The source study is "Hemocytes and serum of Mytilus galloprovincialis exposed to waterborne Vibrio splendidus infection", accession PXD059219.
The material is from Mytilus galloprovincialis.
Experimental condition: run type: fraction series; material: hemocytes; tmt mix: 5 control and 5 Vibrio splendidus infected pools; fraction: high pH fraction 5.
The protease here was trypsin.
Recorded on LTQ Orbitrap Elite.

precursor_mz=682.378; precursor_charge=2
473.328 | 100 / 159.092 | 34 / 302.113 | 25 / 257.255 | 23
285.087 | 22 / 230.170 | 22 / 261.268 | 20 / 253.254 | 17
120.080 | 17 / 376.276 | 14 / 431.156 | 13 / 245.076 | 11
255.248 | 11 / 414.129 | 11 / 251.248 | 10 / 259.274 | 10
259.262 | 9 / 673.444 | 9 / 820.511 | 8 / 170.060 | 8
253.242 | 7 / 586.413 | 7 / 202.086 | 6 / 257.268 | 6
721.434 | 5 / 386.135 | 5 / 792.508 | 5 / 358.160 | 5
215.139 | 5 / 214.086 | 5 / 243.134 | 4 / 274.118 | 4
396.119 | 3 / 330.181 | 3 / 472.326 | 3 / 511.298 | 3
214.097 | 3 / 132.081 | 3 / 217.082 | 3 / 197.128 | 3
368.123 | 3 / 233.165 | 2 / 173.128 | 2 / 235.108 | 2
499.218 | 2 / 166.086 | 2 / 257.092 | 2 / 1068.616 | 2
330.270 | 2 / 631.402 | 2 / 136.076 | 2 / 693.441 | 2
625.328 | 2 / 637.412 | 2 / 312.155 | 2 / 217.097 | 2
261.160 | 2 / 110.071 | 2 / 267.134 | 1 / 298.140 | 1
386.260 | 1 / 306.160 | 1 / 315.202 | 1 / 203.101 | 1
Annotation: 376.276 -> y1, 473.328 -> y2, 586.413 -> y3, 673.444 -> y4, 820.511 -> y5, 302.113 -> b2, 431.156 -> b3, 274.118 -> a2, 215.139 -> internal-EL-CO, 217.082 -> internal-DE-CO, 217.097 -> internal-FS-H2O, 233.165 -> internal-LF-CO, 235.108 -> internal-FS, 243.134 -> internal-EL, 245.076 -> internal-DE, 261.160 -> internal-LF, 358.160 -> internal-DEL, 120.080 -> imm(F), 159.092 -> imm(W), 230.170 -> tag ion
Likeliest peptide: WDELFSIPK[TMT6plex]
Reliability: confident
Alternatives: none
Modified residues: a TMT 6/10/11-plex tag on K9
Elemental formula: C63[13C]4H99N12[15N]O17
Theoretical neutral mass: 1362.7386 Da
Explained intensity: 55%
Backbone bonds with an ion: 7 of 8
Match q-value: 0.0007
Protein match: phosphoenolpyruvate carboxykinase (GTP) (MGAL_10B018446, A0A8B6CG53)